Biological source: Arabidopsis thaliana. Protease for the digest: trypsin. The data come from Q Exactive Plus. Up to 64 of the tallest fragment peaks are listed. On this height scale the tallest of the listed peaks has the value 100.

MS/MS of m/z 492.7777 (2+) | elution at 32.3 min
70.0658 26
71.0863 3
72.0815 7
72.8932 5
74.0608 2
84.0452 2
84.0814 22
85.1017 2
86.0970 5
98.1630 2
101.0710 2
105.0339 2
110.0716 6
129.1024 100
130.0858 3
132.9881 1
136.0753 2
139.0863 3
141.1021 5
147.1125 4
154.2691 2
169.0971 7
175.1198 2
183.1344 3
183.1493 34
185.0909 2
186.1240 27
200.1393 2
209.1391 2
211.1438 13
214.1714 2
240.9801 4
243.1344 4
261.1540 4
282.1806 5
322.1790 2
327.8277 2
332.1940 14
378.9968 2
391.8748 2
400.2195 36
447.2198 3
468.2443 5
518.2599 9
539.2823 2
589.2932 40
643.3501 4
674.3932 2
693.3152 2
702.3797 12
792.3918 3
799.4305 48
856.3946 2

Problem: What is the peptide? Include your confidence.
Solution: GKPIAADAGGK (prob. 99%)

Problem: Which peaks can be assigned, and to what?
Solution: 70.0658 (imm(P)), 84.0814 (imm(K-NH3)), 86.0970 (imm(L/I)), 129.1024 (y1-H2O+), 130.0858 (y1-NH3+), 147.1125 (y1+), 169.0971 (b2-NH3+), 183.1493 (int PI-CO), 186.1240 (b2+), 211.1438 (int PI), 261.1540 (y3+), 282.1806 (int PIA), 332.1940 (y4+), 400.2195 (y9++), 447.2198 (y5+), 468.2443 (int PIAAD), 518.2599 (y6+), 539.2823 (int PIAADA), 589.2932 (y7+), 702.3797 (y8+), 799.4305 (y9+)

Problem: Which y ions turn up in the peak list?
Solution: y1, y3, y4, y5, y6, y7, y8 and y9.

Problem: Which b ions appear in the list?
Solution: b2.

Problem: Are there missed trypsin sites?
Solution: No.